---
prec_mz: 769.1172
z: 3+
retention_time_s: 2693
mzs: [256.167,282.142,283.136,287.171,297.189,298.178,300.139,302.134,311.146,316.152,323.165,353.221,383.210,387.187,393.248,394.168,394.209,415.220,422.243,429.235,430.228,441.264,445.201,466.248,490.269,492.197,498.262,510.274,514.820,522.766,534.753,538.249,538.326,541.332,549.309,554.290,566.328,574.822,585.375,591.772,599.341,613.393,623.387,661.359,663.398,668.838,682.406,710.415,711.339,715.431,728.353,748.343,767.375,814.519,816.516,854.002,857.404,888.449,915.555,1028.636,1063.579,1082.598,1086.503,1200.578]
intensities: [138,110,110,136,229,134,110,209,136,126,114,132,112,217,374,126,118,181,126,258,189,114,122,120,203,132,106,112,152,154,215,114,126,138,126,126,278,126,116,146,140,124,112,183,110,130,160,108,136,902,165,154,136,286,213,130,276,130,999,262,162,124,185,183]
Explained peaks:
| m/z | ion |
|---|---|
| 915.555 | y9 |
| 715.431 | y7 |
| 814.519 | y8 |
| 1028.636 | y10 |
| 429.235 | int(SDLL) |
| 302.134 | b3 |
| 415.220 | b4 |
| 1063.579 | b12-H2O |
| 514.820 | y10^2 |
| 599.341 | b6 |
| 298.178 | int(TPV) |
| 854.002 | y18^2 |
| 316.152 | int(SDL) |
| 663.398 | y13^2 |
Best candidate: VSDLLAGPVAGTPVITVGTPITVK
P(correct): 90%
Next best: none
Mass error: -0.3 ppm
Bonds covered: 8 of 23
Species: Caulobacter vibrioides
Residues whose order the peaks leave open: V1-D3, L5-A6, G7-G11, T12-V14, G18-K24

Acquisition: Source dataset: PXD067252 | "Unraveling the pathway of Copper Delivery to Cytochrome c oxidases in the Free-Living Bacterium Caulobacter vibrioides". The sample under study is from Caulobacter vibrioides NA1000. Sample details: strain: NA1000; material: whole cells. The protease here was trypsin. Instrument | timsTOF Pro.